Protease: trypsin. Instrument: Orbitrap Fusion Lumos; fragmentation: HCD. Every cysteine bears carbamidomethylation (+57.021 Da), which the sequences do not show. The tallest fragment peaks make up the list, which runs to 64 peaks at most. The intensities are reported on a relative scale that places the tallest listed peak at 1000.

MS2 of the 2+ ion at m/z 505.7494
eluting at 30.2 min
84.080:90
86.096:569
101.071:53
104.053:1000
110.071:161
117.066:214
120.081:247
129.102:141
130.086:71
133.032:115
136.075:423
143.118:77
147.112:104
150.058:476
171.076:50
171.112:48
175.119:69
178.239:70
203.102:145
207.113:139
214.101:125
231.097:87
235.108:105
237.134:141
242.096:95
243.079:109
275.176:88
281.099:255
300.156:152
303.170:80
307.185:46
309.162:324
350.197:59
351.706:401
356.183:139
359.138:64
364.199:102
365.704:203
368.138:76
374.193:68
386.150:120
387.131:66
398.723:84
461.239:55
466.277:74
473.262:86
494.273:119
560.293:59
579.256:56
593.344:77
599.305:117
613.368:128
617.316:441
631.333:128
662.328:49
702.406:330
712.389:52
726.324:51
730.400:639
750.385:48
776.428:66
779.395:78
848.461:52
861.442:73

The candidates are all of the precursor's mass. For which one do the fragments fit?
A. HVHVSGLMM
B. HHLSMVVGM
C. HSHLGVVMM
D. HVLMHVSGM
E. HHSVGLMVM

Pick A, HVHVSGLMM.

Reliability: 0.99
Fragment ions: 86.096 [L/I immonium], 104.053 [M immonium], 110.071 [H immonium], 143.118 [internal GL-CO], 150.058 [y1], 171.112 [internal GL], 237.134 [b2], 281.099 [y2], 300.156 [b6-H2O++], 309.162 [b6++], 356.183 [b3-H2O], 365.704 [b7++], 374.193 [b3], 473.262 [b4], 560.293 [b5], 599.305 [b6-H2O], 617.316 [b6], 702.406 [a7], 712.389 [b7-H2O], 730.400 [b7], 861.442 [b8]